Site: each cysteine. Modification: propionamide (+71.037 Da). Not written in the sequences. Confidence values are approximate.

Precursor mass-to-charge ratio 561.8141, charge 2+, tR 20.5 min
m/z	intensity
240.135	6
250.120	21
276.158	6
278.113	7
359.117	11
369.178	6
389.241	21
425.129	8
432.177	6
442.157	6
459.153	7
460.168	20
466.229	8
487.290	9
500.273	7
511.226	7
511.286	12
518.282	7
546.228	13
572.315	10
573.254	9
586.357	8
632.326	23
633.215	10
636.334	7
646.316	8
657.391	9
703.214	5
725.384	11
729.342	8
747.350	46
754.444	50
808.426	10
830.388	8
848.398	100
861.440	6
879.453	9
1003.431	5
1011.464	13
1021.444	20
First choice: [-18.0106]-EEKPAVTAAPK
Confidence: 55%
Other contenders: none
Precursor neutral mass: 1121.614 Da
Peak labels:
240.135	6	int. AAP
250.120	21	n/a
276.158	6	n/a
278.113	7	n/a
359.117	11	n/a
369.178	6	b3
389.241	21	n/a
425.129	8	n/a
432.177	6	n/a
442.157	6	n/a
459.153	7	n/a
460.168	20	n/a
466.229	8	b4
487.290	9	y5
500.273	7	n/a
511.226	7	n/a
511.286	12	int. PAVTAA
518.282	7	n/a
546.228	13	n/a
572.315	10	n/a
573.254	9	n/a
586.357	8	y6
632.326	23	n/a
633.215	10	n/a
636.334	7	b6
646.316	8	n/a
657.391	9	y7
703.214	5	n/a
725.384	11	n/a
729.342	8	n/a
747.350	46	n/a
754.444	50	y8
808.426	10	b8
830.388	8	n/a
848.398	100	n/a
861.440	6	b9-H2O
879.453	9	b9
1003.431	5	n/a
1011.464	13	n/a
1021.444	20	n/a

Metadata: The sample was sourced from Homo sapiens. Recorded for this sample: material: cerebral cortex; clinical group: chronic traumatic encephalopathy; extract: sarkosyl-insoluble fraction. Protein cleavage by trypsin. Spectra were acquired on timsTOF Pro.